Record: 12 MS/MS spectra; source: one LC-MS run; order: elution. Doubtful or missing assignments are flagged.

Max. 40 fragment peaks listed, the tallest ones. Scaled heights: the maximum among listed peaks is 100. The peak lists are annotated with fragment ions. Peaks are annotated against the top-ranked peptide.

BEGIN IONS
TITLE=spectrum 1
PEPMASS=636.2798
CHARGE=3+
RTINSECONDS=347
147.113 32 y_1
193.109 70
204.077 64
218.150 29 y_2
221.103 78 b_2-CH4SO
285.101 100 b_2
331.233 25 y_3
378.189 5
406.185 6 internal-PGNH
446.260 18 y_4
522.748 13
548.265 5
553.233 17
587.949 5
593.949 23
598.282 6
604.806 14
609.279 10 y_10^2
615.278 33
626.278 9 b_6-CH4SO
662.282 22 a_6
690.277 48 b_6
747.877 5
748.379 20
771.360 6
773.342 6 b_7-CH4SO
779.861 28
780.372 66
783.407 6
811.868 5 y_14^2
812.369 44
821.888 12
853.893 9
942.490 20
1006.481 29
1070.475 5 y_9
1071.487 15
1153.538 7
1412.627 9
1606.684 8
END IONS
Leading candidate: HM[Oxidation]PGNHFSMM[Dioxidation]KDDLAK, outside chance, 20% or HM[Oxidation]PGNHFSM[Dioxidation]MKDDLAK, outside chance, 15%
Localization is not certain.
Measured neutral mass: 1905.818 Da

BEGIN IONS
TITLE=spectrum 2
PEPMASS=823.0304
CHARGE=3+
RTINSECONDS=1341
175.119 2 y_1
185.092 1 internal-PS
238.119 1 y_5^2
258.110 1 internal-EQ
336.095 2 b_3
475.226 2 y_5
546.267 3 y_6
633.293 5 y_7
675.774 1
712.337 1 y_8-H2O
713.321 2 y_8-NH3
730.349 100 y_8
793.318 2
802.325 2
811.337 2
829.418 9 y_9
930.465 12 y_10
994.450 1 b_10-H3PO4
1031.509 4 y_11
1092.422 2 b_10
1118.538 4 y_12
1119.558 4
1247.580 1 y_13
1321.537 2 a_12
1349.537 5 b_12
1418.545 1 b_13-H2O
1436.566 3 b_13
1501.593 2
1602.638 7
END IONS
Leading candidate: APS[Phospho]PSRTEGEQESTTVPSAGGGER, probable, 95%
Intensity explained: 88%
Protein's organism: Sordaria macrospora
Measured neutral mass: 2466.069 Da

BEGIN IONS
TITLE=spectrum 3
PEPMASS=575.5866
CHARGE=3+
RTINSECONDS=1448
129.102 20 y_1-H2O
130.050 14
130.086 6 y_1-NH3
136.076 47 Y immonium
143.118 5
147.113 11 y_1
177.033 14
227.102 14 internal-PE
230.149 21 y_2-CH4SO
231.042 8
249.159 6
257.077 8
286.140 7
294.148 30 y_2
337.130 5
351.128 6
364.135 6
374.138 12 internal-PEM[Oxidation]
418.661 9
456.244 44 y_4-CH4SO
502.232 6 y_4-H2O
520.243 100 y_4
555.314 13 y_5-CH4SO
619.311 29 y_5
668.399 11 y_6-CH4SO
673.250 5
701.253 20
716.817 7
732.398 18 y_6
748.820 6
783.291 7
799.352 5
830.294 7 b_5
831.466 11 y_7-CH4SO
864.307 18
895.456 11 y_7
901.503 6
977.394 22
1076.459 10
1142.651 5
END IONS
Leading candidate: VC[Glutathione]ANHYIVPEM[Oxidation]K, probable, 85%
Intensity explained: 67%
Measured neutral mass: 1723.738 Da

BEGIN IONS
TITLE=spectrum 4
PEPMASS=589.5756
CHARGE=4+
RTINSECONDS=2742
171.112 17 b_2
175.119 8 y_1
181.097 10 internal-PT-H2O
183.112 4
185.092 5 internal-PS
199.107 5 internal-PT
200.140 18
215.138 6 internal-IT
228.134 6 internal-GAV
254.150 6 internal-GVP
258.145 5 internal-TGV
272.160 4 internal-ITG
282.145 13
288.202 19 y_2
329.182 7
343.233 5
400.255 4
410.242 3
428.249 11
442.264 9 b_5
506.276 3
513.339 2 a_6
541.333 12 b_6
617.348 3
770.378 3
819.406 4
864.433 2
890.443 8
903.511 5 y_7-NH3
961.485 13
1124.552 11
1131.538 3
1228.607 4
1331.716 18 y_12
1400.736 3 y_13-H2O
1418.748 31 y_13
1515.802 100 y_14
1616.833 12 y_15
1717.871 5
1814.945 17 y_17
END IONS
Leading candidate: VAITGVPTTPSSN[Ammonia-loss]GAVPLRHELR, outside chance, 30%
Measured neutral mass: 2354.273 Da

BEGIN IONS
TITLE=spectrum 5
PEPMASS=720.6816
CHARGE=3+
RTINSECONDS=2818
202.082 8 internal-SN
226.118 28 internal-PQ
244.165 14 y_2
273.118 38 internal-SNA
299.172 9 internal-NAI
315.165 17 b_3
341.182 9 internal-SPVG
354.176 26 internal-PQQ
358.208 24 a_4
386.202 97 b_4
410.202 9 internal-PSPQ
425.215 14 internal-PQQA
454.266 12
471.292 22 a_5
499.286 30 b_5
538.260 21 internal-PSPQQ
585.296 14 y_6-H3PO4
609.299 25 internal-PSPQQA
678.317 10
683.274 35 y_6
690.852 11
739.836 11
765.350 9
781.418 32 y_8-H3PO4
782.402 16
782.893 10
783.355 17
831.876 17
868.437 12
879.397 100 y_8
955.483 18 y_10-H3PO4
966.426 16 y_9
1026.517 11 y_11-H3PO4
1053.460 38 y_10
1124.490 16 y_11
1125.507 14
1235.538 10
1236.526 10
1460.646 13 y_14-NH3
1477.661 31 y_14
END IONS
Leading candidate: ISNAIPSPQQASSPVGSQS[Phospho]PK, probable, 85% or ISNAIPSPQQASSPVGS[Phospho]QSPK, outside chance, 10%
Localization is not certain.
Intensity explained: 82%
Protein's organism: Sordaria macrospora
Measured neutral mass: 2159.023 Da

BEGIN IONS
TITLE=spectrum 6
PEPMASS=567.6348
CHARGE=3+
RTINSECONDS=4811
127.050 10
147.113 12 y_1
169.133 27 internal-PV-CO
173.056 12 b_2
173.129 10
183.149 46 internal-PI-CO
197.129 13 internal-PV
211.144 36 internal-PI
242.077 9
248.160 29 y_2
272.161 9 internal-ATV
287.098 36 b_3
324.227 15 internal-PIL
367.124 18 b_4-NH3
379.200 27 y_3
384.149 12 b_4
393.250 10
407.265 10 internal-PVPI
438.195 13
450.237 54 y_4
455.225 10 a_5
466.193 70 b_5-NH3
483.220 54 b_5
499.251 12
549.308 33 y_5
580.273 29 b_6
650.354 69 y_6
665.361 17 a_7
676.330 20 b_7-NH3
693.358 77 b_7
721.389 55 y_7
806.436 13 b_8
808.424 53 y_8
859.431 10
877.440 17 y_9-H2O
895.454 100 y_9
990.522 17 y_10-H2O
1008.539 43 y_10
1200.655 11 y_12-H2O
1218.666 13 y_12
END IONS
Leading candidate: N[Deamidated]GNPVPILSSATVAMTK, probable, 85% or NGN[Deamidated]PVPILSSATVAMTK, outside chance, 10%
Localization is not certain.
Intensity explained: 93%
Protein's organism: Sordaria macrospora
Measured neutral mass: 1699.883 Da

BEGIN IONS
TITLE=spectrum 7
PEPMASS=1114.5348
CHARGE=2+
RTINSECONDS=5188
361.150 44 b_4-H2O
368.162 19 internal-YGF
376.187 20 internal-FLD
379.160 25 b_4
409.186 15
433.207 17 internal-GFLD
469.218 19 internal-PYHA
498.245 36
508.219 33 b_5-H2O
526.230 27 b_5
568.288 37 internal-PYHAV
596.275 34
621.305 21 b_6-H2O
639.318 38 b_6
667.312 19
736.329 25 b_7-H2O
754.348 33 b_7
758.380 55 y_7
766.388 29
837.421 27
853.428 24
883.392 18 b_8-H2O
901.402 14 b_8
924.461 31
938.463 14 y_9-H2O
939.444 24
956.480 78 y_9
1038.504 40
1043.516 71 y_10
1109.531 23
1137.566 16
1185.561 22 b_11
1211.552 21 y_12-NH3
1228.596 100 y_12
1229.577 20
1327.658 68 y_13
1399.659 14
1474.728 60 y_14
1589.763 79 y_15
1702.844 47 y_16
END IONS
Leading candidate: SAYGFLDFVNASPTPYHAVAT, probable, 90%
Intensity explained: 74%
Protein's organism: Sordaria macrospora
Measured neutral mass: 2227.055 Da

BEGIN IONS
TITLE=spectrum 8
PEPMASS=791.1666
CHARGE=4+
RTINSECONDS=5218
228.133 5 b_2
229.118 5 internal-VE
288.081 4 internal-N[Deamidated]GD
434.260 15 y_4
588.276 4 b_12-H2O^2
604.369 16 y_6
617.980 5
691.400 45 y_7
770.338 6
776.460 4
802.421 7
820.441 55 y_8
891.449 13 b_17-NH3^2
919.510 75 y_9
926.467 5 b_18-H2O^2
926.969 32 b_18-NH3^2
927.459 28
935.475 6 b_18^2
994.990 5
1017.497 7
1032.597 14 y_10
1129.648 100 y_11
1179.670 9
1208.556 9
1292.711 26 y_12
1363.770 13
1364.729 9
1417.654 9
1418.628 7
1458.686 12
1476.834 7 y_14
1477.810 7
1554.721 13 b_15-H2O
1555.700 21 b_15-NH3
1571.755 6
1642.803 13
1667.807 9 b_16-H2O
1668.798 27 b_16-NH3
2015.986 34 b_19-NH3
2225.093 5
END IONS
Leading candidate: QVN[Deamidated]GDVAHNSAVIEHLLAYPIVESGISTVK, uncertain, 60% or QVNGDVAHN[Deamidated]SAVIEHLLAYPIVESGISTVK, outside chance, 10%
Localization is not certain.
Measured neutral mass: 3160.637 Da

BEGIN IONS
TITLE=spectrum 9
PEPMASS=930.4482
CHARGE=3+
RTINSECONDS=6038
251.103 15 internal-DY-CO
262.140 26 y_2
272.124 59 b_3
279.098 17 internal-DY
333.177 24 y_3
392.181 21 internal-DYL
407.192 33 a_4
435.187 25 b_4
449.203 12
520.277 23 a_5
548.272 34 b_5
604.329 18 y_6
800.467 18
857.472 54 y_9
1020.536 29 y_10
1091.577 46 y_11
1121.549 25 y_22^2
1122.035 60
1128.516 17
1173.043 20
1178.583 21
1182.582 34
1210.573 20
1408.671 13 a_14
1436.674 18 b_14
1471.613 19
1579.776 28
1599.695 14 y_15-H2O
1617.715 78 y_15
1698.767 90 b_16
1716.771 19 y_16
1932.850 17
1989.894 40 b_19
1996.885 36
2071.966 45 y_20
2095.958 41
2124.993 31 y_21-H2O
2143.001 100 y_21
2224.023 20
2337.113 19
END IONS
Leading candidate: GVDYLVANAGIVPEFDAYGPVSALADK with a calcium ion in place of two protons (+37.947 Da) (unlocalised), probable, 90%
Protein's organism: Sordaria macrospora
Measured neutral mass: 2788.323 Da

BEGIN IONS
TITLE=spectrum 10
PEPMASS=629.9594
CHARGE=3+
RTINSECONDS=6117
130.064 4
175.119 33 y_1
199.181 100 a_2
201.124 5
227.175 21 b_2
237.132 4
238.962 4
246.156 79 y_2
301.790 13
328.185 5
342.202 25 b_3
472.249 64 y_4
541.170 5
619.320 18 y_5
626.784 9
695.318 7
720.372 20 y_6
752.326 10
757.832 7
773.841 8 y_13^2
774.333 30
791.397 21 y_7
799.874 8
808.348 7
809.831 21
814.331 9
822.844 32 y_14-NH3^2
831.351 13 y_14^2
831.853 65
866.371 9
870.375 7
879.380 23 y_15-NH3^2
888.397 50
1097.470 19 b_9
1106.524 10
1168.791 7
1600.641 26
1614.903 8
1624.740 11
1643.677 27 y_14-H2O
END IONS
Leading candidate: LLDLMSAWEATFPEAR and a calcium ion in place of two protons (+37.947 Da), position not fixed by the fragments, probable, 90%
Protein's organism: Sordaria macrospora
Measured neutral mass: 1886.856 Da

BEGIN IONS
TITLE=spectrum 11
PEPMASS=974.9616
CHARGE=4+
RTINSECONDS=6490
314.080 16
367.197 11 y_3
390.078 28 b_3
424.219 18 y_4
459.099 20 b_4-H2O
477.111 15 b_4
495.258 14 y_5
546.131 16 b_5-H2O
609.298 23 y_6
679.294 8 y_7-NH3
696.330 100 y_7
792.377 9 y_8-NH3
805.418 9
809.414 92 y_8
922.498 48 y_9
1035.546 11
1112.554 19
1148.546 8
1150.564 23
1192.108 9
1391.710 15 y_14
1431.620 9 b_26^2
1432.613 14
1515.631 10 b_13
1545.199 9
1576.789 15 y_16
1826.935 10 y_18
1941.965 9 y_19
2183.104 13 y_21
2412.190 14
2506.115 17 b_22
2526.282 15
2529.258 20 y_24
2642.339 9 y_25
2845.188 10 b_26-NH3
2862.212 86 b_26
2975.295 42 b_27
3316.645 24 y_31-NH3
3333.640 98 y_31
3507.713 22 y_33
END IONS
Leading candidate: C[Pyro-carbamidomethyl]DMSSPTDIQHLFAQLQDLHGQSGPDILISNAGYGK, favoured, 70%
Measured neutral mass: 3895.817 Da

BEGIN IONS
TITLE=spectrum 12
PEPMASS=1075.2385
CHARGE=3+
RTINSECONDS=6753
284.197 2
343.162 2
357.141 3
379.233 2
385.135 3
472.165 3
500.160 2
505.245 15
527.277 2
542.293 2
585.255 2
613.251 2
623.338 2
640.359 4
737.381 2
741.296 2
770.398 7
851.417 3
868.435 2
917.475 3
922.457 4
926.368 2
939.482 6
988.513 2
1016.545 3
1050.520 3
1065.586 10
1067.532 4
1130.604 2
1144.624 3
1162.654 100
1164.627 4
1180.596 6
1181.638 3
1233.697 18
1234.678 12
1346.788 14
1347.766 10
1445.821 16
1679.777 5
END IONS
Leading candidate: no confident match
Measured neutral mass: 3222.694 Da

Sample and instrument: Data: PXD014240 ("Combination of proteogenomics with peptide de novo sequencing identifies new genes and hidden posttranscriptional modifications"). Sample species: Sordaria macrospora. Sample details: strain: R19027 (wild type); genotype: wild type; genome: PRJNA391581; material: mycelium; time: 7 days; medium: BMM liquid medium; method: trypsin digestion, pH 8. Proteins were digested with trypsin.